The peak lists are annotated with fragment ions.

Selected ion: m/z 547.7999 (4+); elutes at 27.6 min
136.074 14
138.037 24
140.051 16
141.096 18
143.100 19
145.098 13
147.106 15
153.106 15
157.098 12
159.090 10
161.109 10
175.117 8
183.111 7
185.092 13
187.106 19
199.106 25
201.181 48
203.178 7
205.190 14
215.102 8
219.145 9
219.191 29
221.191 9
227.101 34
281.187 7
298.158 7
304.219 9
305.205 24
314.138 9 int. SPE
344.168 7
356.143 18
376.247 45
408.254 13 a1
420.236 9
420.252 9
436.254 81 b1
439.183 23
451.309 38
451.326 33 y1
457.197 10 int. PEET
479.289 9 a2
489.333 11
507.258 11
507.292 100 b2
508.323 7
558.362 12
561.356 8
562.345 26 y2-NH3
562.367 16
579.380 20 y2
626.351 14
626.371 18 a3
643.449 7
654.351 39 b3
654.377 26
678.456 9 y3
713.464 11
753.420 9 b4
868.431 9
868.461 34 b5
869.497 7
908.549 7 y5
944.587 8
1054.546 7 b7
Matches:
- [iTRAQ8plex]-MAFVDVSPEETVQK[iTRAQ8plex]	99%
PTMs: an iTRAQ 8-plex tag on the N-terminus and an iTRAQ 8-plex tag on K14
Calculated monoisotopic mass: 2187.1707 Da
Precursor error: -0.1 ppm
Intensity explained: 37%
Bonds covered: 10 of 13
Order not shown by the fragments: V6-S7, P8-E9, E10-T11

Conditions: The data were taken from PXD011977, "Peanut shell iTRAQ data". The sample material stems from Arachis hypogaea. Recorded for this sample: run type: fraction series; material: shell; extract: high-pH reversed-phase peptide fraction; itraq channels: mixed treatment conditions. Proteins were proteolysed with trypsin. Instrument = TripleTOF 5600.